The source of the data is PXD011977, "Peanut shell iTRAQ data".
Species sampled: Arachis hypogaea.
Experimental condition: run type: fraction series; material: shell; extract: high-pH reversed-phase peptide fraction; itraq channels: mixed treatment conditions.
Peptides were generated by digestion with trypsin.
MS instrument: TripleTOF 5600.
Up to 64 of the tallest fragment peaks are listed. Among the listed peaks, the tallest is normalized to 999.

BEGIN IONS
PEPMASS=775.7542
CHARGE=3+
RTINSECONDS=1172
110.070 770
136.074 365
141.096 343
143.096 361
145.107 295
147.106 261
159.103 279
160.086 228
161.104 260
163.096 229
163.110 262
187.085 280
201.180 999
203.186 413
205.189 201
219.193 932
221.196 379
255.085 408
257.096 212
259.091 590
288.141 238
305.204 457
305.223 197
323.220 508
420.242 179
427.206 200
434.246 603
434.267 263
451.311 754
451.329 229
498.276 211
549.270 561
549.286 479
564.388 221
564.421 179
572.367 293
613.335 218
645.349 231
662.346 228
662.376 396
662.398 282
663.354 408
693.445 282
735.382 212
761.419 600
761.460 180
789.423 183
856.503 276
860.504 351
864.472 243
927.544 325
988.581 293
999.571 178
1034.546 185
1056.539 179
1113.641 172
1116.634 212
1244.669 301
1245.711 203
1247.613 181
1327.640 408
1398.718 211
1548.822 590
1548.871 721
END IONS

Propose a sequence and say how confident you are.
(+304.21)-EDLVVQSHDAAYEIK(+304.21)
Certainty: 99%

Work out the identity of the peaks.
451.311 -> y1+, 693.445 -> y3+, 856.503 -> y4+, 927.544 -> y5+, 549.286 -> b2+, 662.376 -> b3+, 860.504 -> b5+, 988.581 -> b6+, 1398.718 -> b10+, 735.382 -> b11++, 420.242 -> y4-NH3++, 110.070 -> imm H, 136.074 -> imm Y

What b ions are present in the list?
b2, b3, b5, b6, b10 and b11.